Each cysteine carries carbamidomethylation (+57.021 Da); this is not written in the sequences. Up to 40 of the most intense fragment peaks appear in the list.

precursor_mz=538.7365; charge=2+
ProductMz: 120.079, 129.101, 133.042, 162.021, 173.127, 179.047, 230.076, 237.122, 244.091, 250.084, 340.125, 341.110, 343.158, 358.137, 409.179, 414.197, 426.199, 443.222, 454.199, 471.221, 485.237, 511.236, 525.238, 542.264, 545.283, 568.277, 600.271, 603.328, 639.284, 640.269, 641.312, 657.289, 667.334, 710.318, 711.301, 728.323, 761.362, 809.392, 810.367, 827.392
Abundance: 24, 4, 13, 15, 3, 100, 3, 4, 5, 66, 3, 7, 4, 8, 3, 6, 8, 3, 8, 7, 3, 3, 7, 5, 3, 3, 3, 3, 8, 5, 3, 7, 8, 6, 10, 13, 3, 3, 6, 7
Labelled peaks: 179.05 y1, 250.08 y2, 728.32 b7, 711.30 b7-NH3, 454.20 b4-NH3, 358.14 b3, 639.28 b6-H2O, 657.29 b6, 471.22 b4, 827.39 b8, 341.11 b3-NH3, 525.24 b5-NH3, 710.32 b7-H2O, 810.37 b8-NH3, 414.20 internal-DNIA, 640.27 b6-NH3, 542.26 b5, 244.09 b2, 230.08 internal-DN, 340.13 b3-H2O, 809.39 b8-H2O
Shortlist:
1) QDNIADAVAC	firm, 99%
PTMs: only the fixed ones | Elemental formula: C42H69N13O18S | Error: -1.8 ppm | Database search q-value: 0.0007 | From protein: Lysozyme C (LYZ, P61626) | Taxon: Homo sapiens

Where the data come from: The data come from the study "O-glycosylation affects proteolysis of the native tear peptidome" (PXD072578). The sample was prepared from Homo sapiens. Endogenous (native) tear fluid peptides were profiled to characterise circulating O-glycopeptides and how O-glycan proximity affects proteolytic cleavage. Tear fluid from two individual donors and one pooled sample was analysed label-free without enzymatic digestion. Conditions of this sample: material: tear fluid; extract: endogenous peptides (10 kDa filtrate). The analysis was done without digesting the sample with a protease. Recorded with HCD fragmentation (instrument: Orbitrap Eclipse).